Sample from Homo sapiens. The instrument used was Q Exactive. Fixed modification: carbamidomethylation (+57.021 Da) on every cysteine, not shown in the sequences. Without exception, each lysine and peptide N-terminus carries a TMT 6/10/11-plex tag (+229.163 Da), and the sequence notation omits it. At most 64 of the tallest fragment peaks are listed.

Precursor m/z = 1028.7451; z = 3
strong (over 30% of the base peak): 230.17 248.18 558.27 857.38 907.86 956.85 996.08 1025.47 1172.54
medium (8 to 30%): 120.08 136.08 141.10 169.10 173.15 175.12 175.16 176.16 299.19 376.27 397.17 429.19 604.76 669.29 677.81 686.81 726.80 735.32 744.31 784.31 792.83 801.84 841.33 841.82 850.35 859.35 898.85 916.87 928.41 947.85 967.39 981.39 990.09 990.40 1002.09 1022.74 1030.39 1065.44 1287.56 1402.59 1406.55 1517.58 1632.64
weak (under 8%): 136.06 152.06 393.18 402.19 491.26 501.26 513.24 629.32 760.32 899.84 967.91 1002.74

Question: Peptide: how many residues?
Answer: Residues: 23.

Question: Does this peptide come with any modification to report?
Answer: Yes. Modification list: phosphorylation on S1.

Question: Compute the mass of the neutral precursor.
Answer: 3083.213 Da, which is the difference m/z − 1.00728 multiplied by 3.

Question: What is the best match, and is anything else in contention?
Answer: S[Phospho]YSRFEEEDDDDDFPAPSDGYYR, probable, 95%

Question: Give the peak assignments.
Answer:
y_1 175.12
y_4 558.27
y_6 760.32
y_7 857.38
y_7++ 429.19
y_8 928.41
y_9 1025.47
y_9++ 513.24
y_10 1172.54
y_11 1287.56
y_12 1402.59
y_14 1632.64
b_1 397.17
b_4++ 402.19
b_7++ 604.76
b_8++ 669.29
b_9++ 726.80
b_10++ 784.31
b_11++ 841.82
b_13++ 956.85
b_14++ 1030.39
b_4-H2O++ 393.18
b_6-H3PO4++ 491.26
b_9-H3PO4++ 677.81
b_10-H3PO4++ 735.32
b_11-H3PO4++ 792.83
b_12-H3PO4++ 850.35
b_13-H3PO4++ 907.86
b_13-H2O++ 947.85
b_14-H3PO4++ 981.39
b_16-H3PO4++ 1065.44
precursor-H3PO4+++ 996.08
precursor-H2O+++ 1022.74
PA-CO internal 141.10
PA internal 169.10
F immonium 120.08
Y immonium 136.08
tag ion 230.17

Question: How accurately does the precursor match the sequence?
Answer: The calculated value is m/z 1028.7468, and the resulting error is -1.6 ppm.

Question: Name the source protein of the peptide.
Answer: Synaptic vesicle glycoprotein 2A (SV2A, Q7L0J3), residues 45 to 67.

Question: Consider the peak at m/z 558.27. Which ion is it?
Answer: mz=558.27; ion=y_4; description=the last 4 residues (GYYR), charge 1+